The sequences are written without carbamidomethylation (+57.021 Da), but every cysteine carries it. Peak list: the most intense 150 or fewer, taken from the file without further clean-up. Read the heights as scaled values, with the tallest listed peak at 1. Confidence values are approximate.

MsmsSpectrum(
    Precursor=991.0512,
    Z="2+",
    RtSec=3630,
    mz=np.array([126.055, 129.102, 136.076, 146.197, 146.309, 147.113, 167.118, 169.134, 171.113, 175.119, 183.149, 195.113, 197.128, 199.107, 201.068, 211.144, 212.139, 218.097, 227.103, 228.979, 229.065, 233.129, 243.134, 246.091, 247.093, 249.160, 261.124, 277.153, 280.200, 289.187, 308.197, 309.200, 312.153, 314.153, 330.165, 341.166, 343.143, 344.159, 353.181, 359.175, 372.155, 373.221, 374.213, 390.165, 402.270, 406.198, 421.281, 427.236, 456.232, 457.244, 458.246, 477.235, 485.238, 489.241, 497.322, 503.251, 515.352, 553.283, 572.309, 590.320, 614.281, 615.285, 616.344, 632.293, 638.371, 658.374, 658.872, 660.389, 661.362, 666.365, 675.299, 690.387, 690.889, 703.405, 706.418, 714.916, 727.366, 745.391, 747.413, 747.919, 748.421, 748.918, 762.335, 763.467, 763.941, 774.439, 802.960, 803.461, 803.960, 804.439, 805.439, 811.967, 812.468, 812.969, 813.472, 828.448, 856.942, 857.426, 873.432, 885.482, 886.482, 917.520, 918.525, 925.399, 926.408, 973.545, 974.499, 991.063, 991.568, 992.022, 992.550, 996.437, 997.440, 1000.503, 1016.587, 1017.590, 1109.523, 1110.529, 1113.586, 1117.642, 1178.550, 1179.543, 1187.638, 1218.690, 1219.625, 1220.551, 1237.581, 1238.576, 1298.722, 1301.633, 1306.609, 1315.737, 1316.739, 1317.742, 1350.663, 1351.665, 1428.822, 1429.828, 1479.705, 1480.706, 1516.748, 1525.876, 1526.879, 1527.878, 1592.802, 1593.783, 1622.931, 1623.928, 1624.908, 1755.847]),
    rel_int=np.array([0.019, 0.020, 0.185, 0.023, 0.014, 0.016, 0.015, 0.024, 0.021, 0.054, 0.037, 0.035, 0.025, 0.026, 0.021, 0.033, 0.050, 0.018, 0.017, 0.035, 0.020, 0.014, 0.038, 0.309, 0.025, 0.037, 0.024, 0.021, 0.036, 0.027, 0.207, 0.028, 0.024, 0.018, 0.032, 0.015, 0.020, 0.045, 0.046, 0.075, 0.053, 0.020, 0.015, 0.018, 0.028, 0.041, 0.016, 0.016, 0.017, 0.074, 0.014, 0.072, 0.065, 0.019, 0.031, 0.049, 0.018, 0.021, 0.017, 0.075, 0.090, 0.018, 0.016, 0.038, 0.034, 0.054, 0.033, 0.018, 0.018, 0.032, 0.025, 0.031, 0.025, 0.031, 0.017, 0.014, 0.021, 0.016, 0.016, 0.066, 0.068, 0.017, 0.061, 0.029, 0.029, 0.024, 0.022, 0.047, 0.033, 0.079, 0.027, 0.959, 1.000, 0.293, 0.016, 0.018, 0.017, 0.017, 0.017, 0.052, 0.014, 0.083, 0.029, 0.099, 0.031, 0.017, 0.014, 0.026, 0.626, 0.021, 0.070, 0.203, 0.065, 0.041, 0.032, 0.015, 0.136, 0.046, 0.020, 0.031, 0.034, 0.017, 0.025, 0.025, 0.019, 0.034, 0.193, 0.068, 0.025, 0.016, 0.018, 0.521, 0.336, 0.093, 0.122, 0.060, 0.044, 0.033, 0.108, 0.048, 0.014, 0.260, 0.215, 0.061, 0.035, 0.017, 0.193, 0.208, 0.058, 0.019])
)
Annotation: 129.10 -> y1-H2O | 136.08 -> imm. Y | 147.11 -> y1 | 167.12 -> internal-PP-CO | 171.11 -> internal-IG | 183.15 -> internal-LP-CO | 195.11 -> internal-PP | 199.11 -> internal-PT | 211.14 -> internal-LP | 218.10 -> a2 | 229.07 -> b2-NH3 | 233.13 -> internal-YP-CO | 246.09 -> b2 | 247.09 -> b2 M+1 | 261.12 -> internal-YP | 308.20 -> internal-LPP | 309.20 -> internal-LPP M+1 | 341.17 -> b3-H2O | 359.18 -> b3 | 421.28 -> internal-LPPL | 456.23 -> b4 | 497.32 -> y4 | 553.28 -> b5 | 638.37 -> a6 | 658.37 -> y12²⁺ | 658.87 -> y12²⁺ M+1 | 660.39 -> y5 | 666.37 -> b6 | 714.92 -> y13²⁺ | 747.41 -> y6 | 802.96 -> y15-H2O²⁺ | 803.46 -> y15-NH3²⁺ | 803.96 -> y15-NH3²⁺ M+1 | 804.44 -> y7 | 805.44 -> y7 M+1 | 811.97 -> y15²⁺ | 812.47 -> y15²⁺ M+1 | 812.97 -> y15²⁺ M+2 | 813.47 -> y15²⁺ M+3 | 917.52 -> y8 | 918.53 -> y8 M+1 | 1016.59 -> y9 | 1017.59 -> y9 M+1 | 1117.64 -> y10 | 1218.69 -> y11 | 1298.72 -> y12-NH3 | 1315.74 -> y12 | 1316.74 -> y12 M+1 | 1317.74 -> y12 M+2 | 1428.82 -> y13 | 1429.83 -> y13 M+1 | 1525.88 -> y14 | 1526.88 -> y14 M+1 | 1527.88 -> y14 M+2 | 1622.93 -> y15 | 1623.93 -> y15 M+1
Best candidate: MNLPPLPTTVIGSYPRPK
Conf.: 0.99
Calculated mass: 1980.0867 Da
Matched intensity: 59%
Measured neutral mass: 1980.088 Da

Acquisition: Experimental condition: organism: Metallosphaera javensis; material: whole cells; treatment: none (host monoculture). Proteolysis was carried out with trypsin. Acquired on Orbitrap Exploris 480 with HCD.